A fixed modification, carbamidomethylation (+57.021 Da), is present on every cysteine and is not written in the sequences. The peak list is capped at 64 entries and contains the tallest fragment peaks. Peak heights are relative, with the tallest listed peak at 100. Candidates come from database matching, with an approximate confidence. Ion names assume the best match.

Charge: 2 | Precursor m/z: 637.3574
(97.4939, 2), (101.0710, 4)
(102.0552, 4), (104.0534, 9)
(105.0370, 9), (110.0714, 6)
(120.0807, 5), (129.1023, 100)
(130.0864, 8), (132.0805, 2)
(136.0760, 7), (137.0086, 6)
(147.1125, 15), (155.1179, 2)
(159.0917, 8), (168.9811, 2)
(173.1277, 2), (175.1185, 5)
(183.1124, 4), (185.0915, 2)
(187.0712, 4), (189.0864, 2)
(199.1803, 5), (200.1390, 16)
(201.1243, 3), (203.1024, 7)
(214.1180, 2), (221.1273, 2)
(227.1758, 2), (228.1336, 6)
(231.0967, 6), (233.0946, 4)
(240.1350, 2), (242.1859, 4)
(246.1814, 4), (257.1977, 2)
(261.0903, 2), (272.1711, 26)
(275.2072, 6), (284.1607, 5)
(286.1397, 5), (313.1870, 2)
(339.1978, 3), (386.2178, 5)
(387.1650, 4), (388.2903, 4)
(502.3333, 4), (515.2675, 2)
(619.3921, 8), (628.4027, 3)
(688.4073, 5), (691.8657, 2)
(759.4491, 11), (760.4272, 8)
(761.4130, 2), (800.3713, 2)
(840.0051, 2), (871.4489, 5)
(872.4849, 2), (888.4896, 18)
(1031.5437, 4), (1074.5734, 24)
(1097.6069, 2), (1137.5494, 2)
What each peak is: 102.0552 imm. E; 129.1023 y1-H2O; 130.0864 y1-NH3; 147.1125 y1; 159.0917 imm. W; 183.1124 b2-NH3; 200.1390 b2; 257.1977 y2-H2O; 275.2072 y2; 386.2178 b3; 387.1650 int WEA; 388.2903 y3; 502.3333 y4; 688.4073 y5; 759.4491 y6; 888.4896 y7; 1074.5734 y8
Possible sequences:
  AKWEAWNLKK (confidence 0.99)
Mods: none; Formula: C61H92N16O14; Calculated mass: 1272.6979 Da; Precursor mass error: +1.8 ppm; Explained intensity: 54%; Bonds covered: 8 of 9; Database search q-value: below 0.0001; Residues the ladder does not order: A1-K2

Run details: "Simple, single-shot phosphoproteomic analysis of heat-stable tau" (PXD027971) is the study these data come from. The study's record names Macaca mulatta and Rattus norvegicus. Sample conditions: material: dorsolateral prefrontal cortex; time: 25.3 years of age; age group: aged; extract: heat-stable fraction, total lysate (unenriched). Protease: trypsin. Instrument = Q Exactive.